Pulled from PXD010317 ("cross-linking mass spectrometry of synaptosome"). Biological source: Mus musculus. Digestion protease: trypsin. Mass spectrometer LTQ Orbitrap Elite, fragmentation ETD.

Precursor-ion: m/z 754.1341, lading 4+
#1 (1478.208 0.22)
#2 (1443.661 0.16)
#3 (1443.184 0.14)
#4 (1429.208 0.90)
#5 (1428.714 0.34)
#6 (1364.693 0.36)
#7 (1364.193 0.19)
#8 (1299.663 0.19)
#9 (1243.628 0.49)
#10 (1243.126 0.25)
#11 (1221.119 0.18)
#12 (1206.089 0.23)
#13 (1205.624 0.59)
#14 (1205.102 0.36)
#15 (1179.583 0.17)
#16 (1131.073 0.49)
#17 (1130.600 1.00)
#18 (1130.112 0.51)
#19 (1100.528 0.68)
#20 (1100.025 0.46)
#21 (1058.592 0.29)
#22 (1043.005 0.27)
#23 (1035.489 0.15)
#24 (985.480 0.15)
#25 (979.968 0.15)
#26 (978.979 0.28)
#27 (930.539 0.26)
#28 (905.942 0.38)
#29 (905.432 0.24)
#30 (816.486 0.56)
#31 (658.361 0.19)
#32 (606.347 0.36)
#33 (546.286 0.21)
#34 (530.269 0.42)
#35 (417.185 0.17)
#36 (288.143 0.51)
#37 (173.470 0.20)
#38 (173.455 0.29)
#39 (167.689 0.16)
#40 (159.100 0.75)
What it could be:
1. VWFRIPNQFQGSPPAPSDESVKIEER - probable
PTMs: none
Molecular formula: C136H205N37O41
Calculated monoisotopic mass: 3012.5094 Da
Bonds covered: 10 of 25
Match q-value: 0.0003
Protein: Heme-binding protein 1 (Hebp1, Q9R257)
Residues: 100-125
Labelled peaks:
1429.21	c_25 2+ iso1
159.10	z_1
1100.53	z_20 2+ iso1
816.49	c_6
288.14	z_2
1243.63	c_22 2+ iso1
1100.03	z_20 2+
530.27	z_4
1364.69	c_24 2+ iso1
606.35	c_4
1205.10	z_22 2+
1428.71	c_25 2+
1058.59	c_8
978.98	z_18 2+
1043.01	z_19 2+
930.54	c_7
1243.13	c_22 2+
905.43	z_17 2+
546.29	y_4
1364.19	c_24 2+
1299.66	c_23 2+
658.36	z_5
417.19	z_3